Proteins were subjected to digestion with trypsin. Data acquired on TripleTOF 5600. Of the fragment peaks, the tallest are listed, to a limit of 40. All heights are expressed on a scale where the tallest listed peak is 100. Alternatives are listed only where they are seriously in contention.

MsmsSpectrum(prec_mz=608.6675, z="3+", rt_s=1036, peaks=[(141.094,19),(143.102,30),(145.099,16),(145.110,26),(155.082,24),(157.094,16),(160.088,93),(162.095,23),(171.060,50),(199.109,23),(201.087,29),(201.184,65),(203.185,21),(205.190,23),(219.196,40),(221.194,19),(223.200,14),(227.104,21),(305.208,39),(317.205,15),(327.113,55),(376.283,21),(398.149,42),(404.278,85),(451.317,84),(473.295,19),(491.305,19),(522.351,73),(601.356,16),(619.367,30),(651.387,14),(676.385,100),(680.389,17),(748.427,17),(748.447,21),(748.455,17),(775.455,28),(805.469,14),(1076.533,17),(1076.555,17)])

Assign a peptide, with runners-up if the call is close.
(itraq8)-VSQGVEDGPEAK(itraq8) [0.99]

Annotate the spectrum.
155.082 internal-GP; 157.094 internal-GV; 201.087 internal-EA; 305.208 tag ion; 376.283 a1; 404.278 b1; 451.317 y1; 473.295 b2-H2O; 491.305 b2; 522.351 y2; 601.356 b3-H2O; 619.367 b3; 651.387 y3; 676.385 b4; 748.447 y4; 775.455 b5; 805.469 y5; 1076.555 b8